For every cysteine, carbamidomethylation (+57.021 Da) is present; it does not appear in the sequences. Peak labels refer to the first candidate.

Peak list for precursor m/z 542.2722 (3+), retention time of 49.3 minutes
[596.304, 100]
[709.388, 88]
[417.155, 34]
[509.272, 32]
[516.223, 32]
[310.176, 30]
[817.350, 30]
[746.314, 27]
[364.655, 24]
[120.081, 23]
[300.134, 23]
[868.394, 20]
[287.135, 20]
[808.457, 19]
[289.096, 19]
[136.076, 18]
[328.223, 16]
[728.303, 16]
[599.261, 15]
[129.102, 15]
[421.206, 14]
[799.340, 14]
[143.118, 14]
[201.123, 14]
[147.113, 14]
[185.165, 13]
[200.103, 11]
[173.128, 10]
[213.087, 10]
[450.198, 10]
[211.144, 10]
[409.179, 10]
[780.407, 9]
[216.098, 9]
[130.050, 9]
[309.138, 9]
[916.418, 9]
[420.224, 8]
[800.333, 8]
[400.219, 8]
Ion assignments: y_1-18 129.10, immonium Y 136.08, y_1 147.11, int. VT-28 173.13, int. AQ 200.10, int. VT 201.12, int. SAQ 287.14, b_2 289.10, y_2 310.18, int. LSAQ 400.22, b_3 417.16, y_3-18 420.22, y_3-17 421.21, int. SAQY 450.20, y_4 509.27, b_4 516.22, y_5 596.30, b_5-18 599.26, y_6 709.39, b_6-18 728.30, b_6 746.31, b_7-18 799.34, y_7 808.46, b_7 817.35, b_8 916.42
Assignment: CQQVTEAVLSAQYK [99%]
Modified residues: only the fixed ones
Calculated monoisotopic mass: 1623.7927 Da
Source protein: Fructose-bisphosphate aldolase (PLOB_00017641, A0ABN8NH48)
Protein positions: 199-212
Taxon: Porites lobata
Precursor neutral mass: 1623.795 Da
Residues the ladder does not order: C1-Q2, T5-E6, A11-Q12

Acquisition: The sample was sourced from Porites lobata. Coral host S9 fraction in 6 M urea, centrifuged to remove zooxanthellae; reduced, alkylated, trypsin-digested; nanoLC C18 (5-35% acetonitrile, 90 min) on Q Exactive, top-20 DDA, triplicate injections, QC every 5th injection. Conditions of this sample: material: coral fragment; extract: host S9 post-mitochondrial protein fraction, tryptic digest. The digesting enzyme was trypsin. The measurements used Q Exactive as the mass spectrometer and HCD for fragmentation.